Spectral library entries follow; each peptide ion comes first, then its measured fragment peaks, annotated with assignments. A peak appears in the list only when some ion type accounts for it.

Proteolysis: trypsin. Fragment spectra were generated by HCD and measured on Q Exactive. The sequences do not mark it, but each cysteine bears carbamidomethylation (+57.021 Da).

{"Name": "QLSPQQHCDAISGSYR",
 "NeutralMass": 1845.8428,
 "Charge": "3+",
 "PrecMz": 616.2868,
 "mz_values": [136.077, 175.121, 214.154, 242.149, 300.155, 482.232, 538.731, 569.265, 574.247, 583.253, 610.282, 638.770, 682.349, 702.801, 753.385, 759.838, 803.354, 1028.443, 1148.475, 1165.499],
 "intensity_values": [148, 309, 319, 204, 366, 259, 175, 999, 163, 167, 935, 147, 272, 152, 203, 650, 801, 209, 176, 153],
 "ann": ["imm(Y)", "y1", "a2", "b2", "internal DAI", "y4", "b9-H2O 2+", "y5", "b10-H2O 2+", "b10 2+", "precursor-H2O 3+", "y11-NH3 2+", "b6", "y12-NH3 2+", "y7", "y13 2+", "y14 2+", "y9", "b10-NH3", "b10"]}
Confidence: 99%

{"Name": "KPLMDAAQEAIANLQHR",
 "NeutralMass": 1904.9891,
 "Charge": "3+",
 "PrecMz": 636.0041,
 "mz_values": [157.133, 175.118, 185.128, 312.177, 369.703, 426.245, 428.219, 440.235, 492.742, 528.259, 553.320, 630.328, 656.342, 667.360, 727.376, 738.397, 784.381, 851.480, 855.440, 889.453, 922.520, 984.476, 1051.557, 1055.513],
 "intensity_values": [113, 247, 121, 127, 124, 121, 92, 239, 209, 169, 159, 174, 161, 492, 258, 999, 129, 443, 193, 196, 241, 185, 160, 370],
 "ann": ["internal AI-CO", "y1", "internal AI", "y2", "y6 2+", "y7 2+", "b8 2+", "y3", "b9 2+", "b10 2+", "y4", "precursor-NH3 3+", "b6", "y5", "b7", "y6", "y14 2+", "y7", "b8", "y16 2+", "y8", "b9", "y9", "b10"]}
Confidence: 99%

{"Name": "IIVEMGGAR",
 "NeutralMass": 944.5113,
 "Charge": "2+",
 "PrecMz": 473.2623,
 "mz_values": [72.081, 84.045, 86.097, 102.055, 129.066, 175.118, 199.180, 201.123, 227.174, 229.116, 326.241, 360.199, 491.235, 620.278, 719.346, 832.428],
 "intensity_values": [212, 85, 999, 102, 72, 92, 731, 65, 351, 79, 37, 97, 235, 298, 852, 72],
 "ann": ["imm(V)", "imm(E-H2O)", "imm(L/I)", "imm(E)", "internal GA", "y1", "a2", "internal VE-CO", "b2", "internal VE", "b3", "y4", "y5", "y6", "y7", "y8"]}
Confidence: 99%

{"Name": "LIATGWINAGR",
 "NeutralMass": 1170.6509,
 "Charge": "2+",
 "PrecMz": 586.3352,
 "mz_values": [86.097, 157.133, 159.076, 175.118, 185.128, 199.180, 227.174, 298.211, 417.218, 464.242, 530.302, 642.355, 716.382, 755.438, 773.401, 874.448, 927.476, 945.485],
 "intensity_values": [999, 187, 39, 222, 78, 424, 211, 68, 56, 40, 83, 122, 119, 46, 140, 135, 40, 350],
 "ann": ["imm(L/I)", "internal IA-CO", "internal TG", "y1", "internal IA", "a2", "b2", "b3", "y4", "y9-H2O 2+", "y5", "b6", "y6", "b7", "y7", "y8", "y9-H2O", "y9"]}
Confidence: 90%